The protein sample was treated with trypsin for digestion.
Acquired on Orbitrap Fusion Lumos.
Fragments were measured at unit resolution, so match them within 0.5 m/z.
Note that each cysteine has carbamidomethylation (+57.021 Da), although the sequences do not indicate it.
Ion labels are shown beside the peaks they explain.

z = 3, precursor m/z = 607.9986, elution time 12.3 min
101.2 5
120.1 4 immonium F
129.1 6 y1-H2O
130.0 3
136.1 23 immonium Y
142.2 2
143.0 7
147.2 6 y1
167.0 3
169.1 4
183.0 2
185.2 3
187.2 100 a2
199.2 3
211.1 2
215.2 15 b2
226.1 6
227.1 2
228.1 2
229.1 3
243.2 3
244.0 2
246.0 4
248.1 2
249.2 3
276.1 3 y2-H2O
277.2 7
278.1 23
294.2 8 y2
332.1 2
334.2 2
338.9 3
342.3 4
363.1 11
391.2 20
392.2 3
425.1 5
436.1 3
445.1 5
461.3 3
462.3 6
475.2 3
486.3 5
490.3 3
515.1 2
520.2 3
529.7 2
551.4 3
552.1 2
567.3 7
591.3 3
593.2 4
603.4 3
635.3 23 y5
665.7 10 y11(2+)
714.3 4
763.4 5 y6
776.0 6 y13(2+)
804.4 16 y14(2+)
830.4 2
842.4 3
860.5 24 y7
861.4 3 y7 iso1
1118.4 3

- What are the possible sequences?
  1. TLGGYLVEEPKPLMFK	99%